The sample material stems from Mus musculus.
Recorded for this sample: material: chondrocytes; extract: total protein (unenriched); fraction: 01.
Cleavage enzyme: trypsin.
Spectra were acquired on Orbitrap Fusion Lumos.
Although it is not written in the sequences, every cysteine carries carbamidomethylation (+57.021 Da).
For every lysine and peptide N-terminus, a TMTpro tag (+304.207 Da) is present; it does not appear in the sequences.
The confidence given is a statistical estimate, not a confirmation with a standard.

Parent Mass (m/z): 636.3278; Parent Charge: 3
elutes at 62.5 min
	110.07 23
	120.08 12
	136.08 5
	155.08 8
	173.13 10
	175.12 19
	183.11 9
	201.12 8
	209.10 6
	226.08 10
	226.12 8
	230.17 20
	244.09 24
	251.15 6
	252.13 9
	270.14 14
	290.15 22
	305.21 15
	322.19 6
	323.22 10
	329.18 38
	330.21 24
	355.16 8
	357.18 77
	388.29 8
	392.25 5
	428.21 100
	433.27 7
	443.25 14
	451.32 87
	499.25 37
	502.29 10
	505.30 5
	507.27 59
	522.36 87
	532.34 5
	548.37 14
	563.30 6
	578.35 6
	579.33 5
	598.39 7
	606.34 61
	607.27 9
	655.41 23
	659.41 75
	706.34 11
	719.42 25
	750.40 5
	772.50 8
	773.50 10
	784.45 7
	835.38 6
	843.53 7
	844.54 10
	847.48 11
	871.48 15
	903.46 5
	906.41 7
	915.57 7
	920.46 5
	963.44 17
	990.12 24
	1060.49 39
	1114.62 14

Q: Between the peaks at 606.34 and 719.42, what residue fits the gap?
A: The gap is 113.08, which matches leucine or isoleucine (L/I), residue mass 113.08.

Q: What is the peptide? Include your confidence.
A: SDVLQPGAEVTTDDR (99%)

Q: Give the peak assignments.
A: y1 at 175.12, y2 at 290.15, y5 at 607.27, y6 at 706.34, y7 at 835.38, y8 at 906.41, y9 at 963.44, y10 at 1060.49, b1 at 392.25, b2 at 507.27, b3 at 606.34, b4 at 719.42, b5 at 847.48, a3 at 578.35, internal-PGA at 226.12, internal-PGAE at 355.16, internal-GAEV at 357.18, intact tag at 305.21

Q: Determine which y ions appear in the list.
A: y1, y2, y5, y6, y7, y8, y9 and y10.

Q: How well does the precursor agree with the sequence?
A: The m/z should be 636.3274 in theory, so the error is +0.6 ppm.

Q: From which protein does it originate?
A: SEC24 homolog C, COPII coat complex component (Sec24c, G3X972), residues 916 to 930.